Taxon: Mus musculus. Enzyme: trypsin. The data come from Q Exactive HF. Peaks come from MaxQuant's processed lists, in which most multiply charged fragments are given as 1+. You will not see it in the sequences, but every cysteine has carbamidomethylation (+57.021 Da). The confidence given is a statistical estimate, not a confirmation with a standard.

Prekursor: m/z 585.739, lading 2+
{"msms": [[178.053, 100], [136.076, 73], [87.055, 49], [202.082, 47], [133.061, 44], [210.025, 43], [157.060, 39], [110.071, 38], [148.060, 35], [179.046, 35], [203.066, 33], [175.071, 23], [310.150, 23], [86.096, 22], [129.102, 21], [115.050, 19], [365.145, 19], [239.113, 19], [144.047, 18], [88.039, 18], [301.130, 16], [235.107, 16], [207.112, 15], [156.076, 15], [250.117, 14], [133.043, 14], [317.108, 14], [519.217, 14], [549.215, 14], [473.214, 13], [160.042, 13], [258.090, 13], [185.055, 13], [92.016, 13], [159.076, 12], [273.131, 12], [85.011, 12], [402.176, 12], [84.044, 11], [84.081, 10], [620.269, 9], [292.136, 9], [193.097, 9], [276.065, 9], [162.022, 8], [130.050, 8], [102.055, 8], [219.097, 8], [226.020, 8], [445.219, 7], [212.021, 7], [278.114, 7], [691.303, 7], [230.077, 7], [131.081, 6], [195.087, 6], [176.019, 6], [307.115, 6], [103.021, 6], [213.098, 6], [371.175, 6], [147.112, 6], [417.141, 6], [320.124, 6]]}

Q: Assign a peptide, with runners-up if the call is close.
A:
1. SDNYATHYAE (confident, 99%)

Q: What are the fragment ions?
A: {"148.060": "y1 +E", "219.097": "y2 +A", "519.217": "y4 +HY", "620.269": "y5 +T", "691.303": "y6 +A", "203.066": "b2 +SD", "317.108": "b3 +N", "130.050": "y1-H2O", "185.055": "b2-H2O", "175.071": "a2", "310.150": "int ATH", "402.176": "int THY", "473.214": "int YATH", "84.044": "imm(E-H2O)", "87.055": "imm(N)", "88.039": "imm(D)", "102.055": "imm(E)", "110.071": "imm(H)", "136.076": "imm(Y)"}

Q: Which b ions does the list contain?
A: b2 and b3.

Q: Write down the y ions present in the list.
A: y1, y2, y4, y5 and y6.

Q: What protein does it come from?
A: Immmunoglobulin heavy chain variable region (U5JE43), residues 54 to 63; the same sequence is also encoded elsewhere (other genes: 2).

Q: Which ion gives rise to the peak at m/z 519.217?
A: Ion: y4. m/z: 519.217. Corresponds to the last 4 residues (HYAE), charge 1+.